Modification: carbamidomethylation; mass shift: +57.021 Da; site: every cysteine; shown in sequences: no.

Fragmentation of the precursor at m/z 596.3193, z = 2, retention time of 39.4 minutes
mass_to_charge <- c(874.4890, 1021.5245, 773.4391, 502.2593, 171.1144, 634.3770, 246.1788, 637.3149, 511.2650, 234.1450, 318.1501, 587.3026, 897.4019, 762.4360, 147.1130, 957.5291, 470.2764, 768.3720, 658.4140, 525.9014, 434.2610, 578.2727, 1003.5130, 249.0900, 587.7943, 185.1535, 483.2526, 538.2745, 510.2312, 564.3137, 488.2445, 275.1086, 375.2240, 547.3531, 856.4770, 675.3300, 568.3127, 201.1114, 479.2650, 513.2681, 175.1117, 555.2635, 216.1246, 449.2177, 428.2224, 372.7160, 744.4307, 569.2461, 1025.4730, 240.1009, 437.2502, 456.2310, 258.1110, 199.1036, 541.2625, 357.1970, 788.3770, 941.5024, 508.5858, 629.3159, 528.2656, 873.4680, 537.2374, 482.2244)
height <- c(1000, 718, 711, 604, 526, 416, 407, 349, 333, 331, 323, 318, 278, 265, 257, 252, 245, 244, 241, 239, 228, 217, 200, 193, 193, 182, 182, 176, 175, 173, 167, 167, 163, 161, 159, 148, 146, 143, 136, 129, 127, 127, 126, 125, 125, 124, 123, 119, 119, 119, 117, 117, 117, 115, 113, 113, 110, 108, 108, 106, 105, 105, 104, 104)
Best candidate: AVM[Oxidation]TN[Deamidated]GLLEVK
Conf.: 0.99
Formula: C51H90N12O18S
Precursor error: +2.0 ppm
Share of listed intensity explained: 44%
Cleavages seen: 7 of 10
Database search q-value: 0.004
Neutral mass: 1190.624 Da
Explained peaks: 147.1130 [y1], 246.1788 [y2], 375.2240 [y3], 658.4140 [y6], 773.4391 [y7], 874.4890 [y8], 1021.5245 [y9], 511.2650 [y9++], 171.1144 [b2], 318.1501 [b3], 856.4770 [y8-H2O], 957.5291 [y9-CH4SO], 1003.5130 [y9-H2O], 479.2650 [y9-CH4SO++], 502.2593 [y9-H2O++], 249.0900 [internal-M[Oxidation]T]

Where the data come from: Source organism: Toxoplasma gondii ME49. Experimental condition: extract: streptavidin enrichment of biotinylated proteins, in-gel tryptic digest. The proteins underwent trypsin digestion.